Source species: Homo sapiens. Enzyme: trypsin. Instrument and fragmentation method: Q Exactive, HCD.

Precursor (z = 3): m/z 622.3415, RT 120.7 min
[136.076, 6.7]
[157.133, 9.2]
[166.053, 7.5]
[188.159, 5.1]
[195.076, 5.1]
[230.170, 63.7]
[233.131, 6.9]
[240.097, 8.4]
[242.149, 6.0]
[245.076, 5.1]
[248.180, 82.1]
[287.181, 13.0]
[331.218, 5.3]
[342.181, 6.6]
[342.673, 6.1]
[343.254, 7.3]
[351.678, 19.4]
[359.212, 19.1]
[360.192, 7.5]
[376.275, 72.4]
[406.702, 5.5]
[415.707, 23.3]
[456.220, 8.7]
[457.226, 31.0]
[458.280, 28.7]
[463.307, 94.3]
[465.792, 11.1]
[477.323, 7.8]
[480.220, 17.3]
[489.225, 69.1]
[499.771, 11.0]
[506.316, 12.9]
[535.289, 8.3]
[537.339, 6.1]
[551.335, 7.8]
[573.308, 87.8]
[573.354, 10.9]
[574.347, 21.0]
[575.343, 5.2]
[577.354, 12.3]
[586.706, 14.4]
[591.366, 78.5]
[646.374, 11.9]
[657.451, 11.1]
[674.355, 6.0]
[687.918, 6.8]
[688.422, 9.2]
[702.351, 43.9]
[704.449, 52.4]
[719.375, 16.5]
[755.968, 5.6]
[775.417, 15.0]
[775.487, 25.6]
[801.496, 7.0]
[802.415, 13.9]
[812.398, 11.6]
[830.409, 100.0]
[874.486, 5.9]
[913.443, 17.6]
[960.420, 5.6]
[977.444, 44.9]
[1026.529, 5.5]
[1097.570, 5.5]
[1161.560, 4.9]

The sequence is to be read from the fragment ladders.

Precursor (3+) at m/z 622.3415: neutral mass 1864.003 Da.

y series from the C-terminal end, starting value H2O + H+ (19.018):
y1 376.275: +357.257 = K(+229.16)
y2 463.307: +87.032 = S
y3 591.366: +128.059 = Q
y4 704.449: +113.083 = L/I
y5 775.487: +71.038 = A
Mass difference, last y ion to MH+: 1089.52 = residues left unassigned

The b-ion series, read from the N-terminus, with a start of 1.007 (one proton):
b1 359.212: +358.205 = E with the terminal +229.16
b2 458.280: +99.068 = V
b3 573.308: +115.028 = D
b4 702.351: +129.043 = E
b5 830.409: +128.058 = Q
b6 977.444: +147.035 = M(+15.99)
b8 1161.560: +184.116 = a gap consistent with A + L/I

Given the precursor mass, the b ion at 977.444 and the y ion at 775.487 break bonds that are 113.09 apart: L/I

Record: peptide (tmt)-EVDEQM(ox)LAIQSK(tmt), matched; mass 1864.002 Da, calculated. The steps do not tell L from I, so the letters chosen there are not shown by the ladders.

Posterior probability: 0.99
Fragment assignments:
830.409,b5
463.307,y2
573.308,b3
591.366,y3
376.275,y1
230.170,whole tag
704.449,y4
977.444,b6
702.351,b4
458.280,b2
775.487,y5
359.212,b1
913.443,b6-CH4SO
802.415,a5
287.181,y3-H2O++
812.398,b5-H2O
573.354,y3-H2O
674.355,a4
242.149,int. IQ
960.420,b6-NH3
1097.570,b8-CH4SO
1026.529,b7-CH4SO
331.218,a1
245.076,int. DE
1161.560,b8